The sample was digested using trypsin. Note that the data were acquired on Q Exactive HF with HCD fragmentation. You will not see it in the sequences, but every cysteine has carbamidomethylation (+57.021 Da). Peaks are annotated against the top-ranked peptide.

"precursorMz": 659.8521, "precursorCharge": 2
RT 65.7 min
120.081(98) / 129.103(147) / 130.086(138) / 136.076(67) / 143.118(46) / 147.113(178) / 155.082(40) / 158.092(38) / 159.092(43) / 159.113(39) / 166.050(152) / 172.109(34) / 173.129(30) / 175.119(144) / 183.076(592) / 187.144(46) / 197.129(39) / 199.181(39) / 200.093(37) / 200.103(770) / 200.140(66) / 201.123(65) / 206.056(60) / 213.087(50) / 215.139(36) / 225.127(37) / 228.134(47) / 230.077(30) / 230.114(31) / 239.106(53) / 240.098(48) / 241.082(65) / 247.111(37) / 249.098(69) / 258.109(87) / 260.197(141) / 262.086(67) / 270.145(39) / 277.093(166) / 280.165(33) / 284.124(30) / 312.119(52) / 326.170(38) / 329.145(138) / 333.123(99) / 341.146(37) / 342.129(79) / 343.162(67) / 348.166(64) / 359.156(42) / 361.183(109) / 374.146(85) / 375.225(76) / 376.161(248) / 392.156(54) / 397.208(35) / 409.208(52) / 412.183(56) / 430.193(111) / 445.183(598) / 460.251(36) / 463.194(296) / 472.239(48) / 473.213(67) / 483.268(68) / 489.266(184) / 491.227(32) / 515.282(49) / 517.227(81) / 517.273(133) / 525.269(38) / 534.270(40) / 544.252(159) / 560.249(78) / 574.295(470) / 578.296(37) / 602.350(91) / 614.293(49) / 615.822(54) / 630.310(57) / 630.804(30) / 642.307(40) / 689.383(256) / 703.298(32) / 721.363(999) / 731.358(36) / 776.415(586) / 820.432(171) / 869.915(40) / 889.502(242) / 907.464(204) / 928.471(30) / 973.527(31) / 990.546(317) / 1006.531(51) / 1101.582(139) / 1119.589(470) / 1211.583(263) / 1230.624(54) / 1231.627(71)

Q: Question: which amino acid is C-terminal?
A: That is lysine (K).

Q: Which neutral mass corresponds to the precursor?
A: With 1.00728 as the proton mass, (m/z − 1.00728) × 2 = 1317.690 Da.

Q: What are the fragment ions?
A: y1-H2O (129.103), y1-NH3 (130.086), y1 (147.113), a2 (172.109), b2-NH3 (183.076), b2 (200.103), y2 (260.197), b3-NH3 (312.119), b3 (329.145), internal QET-H2O (341.146), internal LND (343.162), internal QET (359.156), y3 (375.225), b4-H2O (412.183), b4 (430.193), y4-NH3 (472.239), y4 (489.266), b5-H2O (525.269), y5 (602.350), b6 (630.310), y6 (689.383), y7 (776.415), y8 (889.502), y9-NH3 (973.527), y9 (990.546), y10-H2O (1101.582), y10 (1119.589), y11-NH3 (1230.624), y11-NH3 13C (1231.627)

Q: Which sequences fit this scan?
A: AQETLSSLNDLK (0.90)

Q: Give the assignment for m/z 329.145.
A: The peak at m/z 329.145 belongs to b3, i.e. the first 3 residues (AQE), charge 1+.